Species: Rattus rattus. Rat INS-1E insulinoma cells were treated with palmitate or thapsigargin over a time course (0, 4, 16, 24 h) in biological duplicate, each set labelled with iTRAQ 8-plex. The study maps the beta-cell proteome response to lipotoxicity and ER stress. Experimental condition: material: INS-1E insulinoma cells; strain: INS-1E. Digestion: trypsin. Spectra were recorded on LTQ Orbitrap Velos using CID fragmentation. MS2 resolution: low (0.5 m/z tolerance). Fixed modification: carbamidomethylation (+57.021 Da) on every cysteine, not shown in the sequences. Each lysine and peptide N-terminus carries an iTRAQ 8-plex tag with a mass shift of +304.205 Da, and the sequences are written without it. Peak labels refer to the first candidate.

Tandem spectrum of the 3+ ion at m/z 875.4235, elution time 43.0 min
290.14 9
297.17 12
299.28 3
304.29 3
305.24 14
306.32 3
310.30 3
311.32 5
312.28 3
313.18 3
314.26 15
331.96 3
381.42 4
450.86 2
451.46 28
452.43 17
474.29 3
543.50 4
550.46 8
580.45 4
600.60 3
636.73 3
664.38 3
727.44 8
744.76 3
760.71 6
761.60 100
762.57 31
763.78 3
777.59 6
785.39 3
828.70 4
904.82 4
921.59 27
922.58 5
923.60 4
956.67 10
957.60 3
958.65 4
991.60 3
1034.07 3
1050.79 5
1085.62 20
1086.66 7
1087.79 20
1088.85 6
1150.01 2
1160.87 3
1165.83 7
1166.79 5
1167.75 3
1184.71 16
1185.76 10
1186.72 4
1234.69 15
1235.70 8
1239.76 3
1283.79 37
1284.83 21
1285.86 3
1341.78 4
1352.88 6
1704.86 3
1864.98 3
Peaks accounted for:
y1 451.46
y2 550.46
y4 761.60
y4++ 381.42
y5 921.59
y6 1050.79
y7 1165.83
b2 580.45
b15++ 1087.79
y13-NH3 1864.98
y5 iso1 922.58
y7 iso1 1166.79
What it could be:
1. FQM[+31.9898]TQEVVCDECPNVK | leaning, 65%
Neutral mass: 2623.249 Da